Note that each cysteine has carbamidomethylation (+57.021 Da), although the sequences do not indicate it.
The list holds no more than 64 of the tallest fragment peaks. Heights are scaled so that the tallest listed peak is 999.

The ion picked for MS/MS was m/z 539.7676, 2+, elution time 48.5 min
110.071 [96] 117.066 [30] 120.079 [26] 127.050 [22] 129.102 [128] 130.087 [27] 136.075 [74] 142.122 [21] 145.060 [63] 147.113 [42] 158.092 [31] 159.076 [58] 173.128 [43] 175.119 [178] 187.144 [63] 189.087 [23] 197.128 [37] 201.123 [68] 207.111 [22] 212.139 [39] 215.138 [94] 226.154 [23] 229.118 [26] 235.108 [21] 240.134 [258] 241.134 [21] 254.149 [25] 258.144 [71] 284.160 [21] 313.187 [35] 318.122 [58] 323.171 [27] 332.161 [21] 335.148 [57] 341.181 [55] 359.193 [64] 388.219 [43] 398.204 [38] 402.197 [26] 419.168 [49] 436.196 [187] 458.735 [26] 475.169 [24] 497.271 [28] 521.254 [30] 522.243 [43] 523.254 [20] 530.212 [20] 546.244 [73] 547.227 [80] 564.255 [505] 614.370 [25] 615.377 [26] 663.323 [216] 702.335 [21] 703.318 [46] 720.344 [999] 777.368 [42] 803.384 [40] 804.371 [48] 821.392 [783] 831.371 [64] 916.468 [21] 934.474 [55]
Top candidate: GSLTGVQTCR (near certain, 99%)
Formula: C42H75N15O16S
Calculated mass: 1077.5237 Da
Error: -2.8 ppm
Backbone bonds with an ion: 8 of 9
Taxon: Mus musculus
Peak annotations: 117.066: a2 | 127.050: b2-18 | 145.060: b2 | 158.092: y1-17 | 159.076: internal TG | 173.128: internal SL-28 | 175.119: y1 | 187.144: internal LT-28 | 197.128: internal LT-18 | 201.123: internal SL | 215.138: internal LT | 240.134: b3-18 | 258.144: b3 | 318.122: y2-17 | 332.161: y5(2+) | 335.148: y2 | 341.181: b4-18 | 359.193: b4 | 398.204: b5-18 | 402.197: y7-18(2+) | 419.168: y3-17 | 436.196: y3 | 458.735: y8-18(2+) | 497.271: b6-18 | 546.244: y4-18 | 547.227: y4-17 | 564.255: y4 | 663.323: y5 | 702.335: y6-18 | 703.318: y6-17 | 720.344: y6 | 803.384: y7-18 | 804.371: y7-17 | 821.392: y7 | 916.468: y8-18 | 934.474: y8

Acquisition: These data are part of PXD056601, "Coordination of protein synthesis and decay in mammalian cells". This sample is of Mus musculus origin. Peptides were produced with trypsin as the protease. The peptide ions were fragmented by HCD; the mass spectrometer was Orbitrap Exploris 480.